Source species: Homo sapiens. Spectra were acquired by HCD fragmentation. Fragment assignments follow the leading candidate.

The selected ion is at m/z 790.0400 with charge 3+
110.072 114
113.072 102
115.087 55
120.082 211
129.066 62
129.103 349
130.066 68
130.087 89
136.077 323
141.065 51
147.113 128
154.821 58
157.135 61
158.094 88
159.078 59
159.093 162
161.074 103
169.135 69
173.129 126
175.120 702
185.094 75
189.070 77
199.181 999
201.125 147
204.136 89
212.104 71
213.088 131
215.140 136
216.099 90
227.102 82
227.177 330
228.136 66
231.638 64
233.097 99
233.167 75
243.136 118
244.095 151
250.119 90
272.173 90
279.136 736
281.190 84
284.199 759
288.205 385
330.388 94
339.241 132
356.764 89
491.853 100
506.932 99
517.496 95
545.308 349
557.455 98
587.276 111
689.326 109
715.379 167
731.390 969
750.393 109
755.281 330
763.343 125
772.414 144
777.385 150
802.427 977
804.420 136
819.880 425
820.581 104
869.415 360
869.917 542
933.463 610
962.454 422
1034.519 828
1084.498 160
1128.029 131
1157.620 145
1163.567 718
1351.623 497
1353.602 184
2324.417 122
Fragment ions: 175.120 is y1 +R; 288.205 is y2 +I; 545.308 is y4 +QE; 731.390 is y5 +W; 802.427 is y6 +A; 933.463 is y7 +M; 1034.519 is y8 +T; 1163.567 is y9 +E; 1351.623 is y11 +GM; 158.094 is y1-NH3; 284.199 is LLG internal; 159.093 is imm(W)
Candidate: M(ox)NNQMRLLGMETMAWQEIR, probability 60%; MNNQM(ox)RLLGMETMAWQEIR, probability 40%
Positional isomers that this scan does not fully resolve.
Protein's organism: Homo sapiens | Neutral mass: 2367.098 Da